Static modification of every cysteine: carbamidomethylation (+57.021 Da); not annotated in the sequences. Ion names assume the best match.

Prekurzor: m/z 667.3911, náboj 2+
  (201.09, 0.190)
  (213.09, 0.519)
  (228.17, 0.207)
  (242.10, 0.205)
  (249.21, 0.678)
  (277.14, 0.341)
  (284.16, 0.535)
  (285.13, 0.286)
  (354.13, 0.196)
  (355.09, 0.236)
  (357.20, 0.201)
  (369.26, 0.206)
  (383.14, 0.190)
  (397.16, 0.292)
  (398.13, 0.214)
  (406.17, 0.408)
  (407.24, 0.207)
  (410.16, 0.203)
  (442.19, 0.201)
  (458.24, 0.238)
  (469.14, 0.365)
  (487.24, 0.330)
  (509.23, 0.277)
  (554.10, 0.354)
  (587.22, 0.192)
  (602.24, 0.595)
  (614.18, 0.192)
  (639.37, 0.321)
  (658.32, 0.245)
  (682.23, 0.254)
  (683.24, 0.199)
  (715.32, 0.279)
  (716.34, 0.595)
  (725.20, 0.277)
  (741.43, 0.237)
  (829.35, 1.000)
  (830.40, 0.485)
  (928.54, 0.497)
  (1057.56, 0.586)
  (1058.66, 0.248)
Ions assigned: 249.21 -> a2 | 277.14 -> b2 | 369.26 -> y3-H2O | 406.17 -> b3 | 487.24 -> b4-H2O | 587.22 -> y5 | 658.32 -> prec-H2O^2 | 716.34 -> y6 | 829.35 -> y7 | 830.40 -> y7+i | 928.54 -> y8 | 1057.56 -> y9 | 1058.66 -> y9+i
Putative peptide: IYEVLESLVIR (50%); alternatively IYEVLESLVLR (50%)
Neutral mass: 1332.768 Da

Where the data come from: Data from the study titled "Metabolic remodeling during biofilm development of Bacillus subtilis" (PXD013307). Source species: Bacillus subtilis subsp. subtilis NCIB 3610 = ATCC 6051 = DSM 10. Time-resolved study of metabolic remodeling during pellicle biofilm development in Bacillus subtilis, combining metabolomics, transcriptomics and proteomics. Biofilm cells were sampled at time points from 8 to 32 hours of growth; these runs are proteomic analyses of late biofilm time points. Sample conditions: strain: NCIB 3610; material: pellicle biofilm cells; time: 28 h. Protease: trypsin. The method of fragmentation was HCD. Fragment m/z values are accurate only to about 0.5.